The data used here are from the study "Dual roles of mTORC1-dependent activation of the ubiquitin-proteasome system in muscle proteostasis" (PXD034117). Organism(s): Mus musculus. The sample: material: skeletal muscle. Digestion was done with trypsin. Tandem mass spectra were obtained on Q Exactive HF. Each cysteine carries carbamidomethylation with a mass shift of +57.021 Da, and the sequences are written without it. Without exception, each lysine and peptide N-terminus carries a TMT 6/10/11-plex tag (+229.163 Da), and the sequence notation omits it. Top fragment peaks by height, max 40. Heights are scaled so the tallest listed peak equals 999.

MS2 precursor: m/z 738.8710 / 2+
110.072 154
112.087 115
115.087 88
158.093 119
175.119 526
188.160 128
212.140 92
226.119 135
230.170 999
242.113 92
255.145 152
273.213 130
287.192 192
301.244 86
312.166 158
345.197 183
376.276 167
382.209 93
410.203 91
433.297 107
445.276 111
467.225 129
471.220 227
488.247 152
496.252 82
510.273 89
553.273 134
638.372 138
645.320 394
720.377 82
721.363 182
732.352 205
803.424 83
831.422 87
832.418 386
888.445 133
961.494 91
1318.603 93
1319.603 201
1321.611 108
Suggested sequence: GWGDSVGTPSER
Conf.: 0.99
Formula: C60[13C]4H98N17[15N]O22
Theoretical neutral mass: 1475.7208 Da
Intensity explained: 54%
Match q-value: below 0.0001
Organism: Mus musculus
Measured neutral mass: 1475.727 Da
Identified fragments: R-NH3 immonium = 112.09 | y1-NH3+ = 158.09 | y1+ = 175.12 | whole tag = 230.17 | b1+ = 287.19 | a2+ = 445.28 | y4-NH3+ = 471.22 | y4+ = 488.25 | b4+ = 645.32 | b5+ = 732.35 | a6+ = 803.42 | b6+ = 831.42 | y8+ = 832.42 | b7+ = 888.45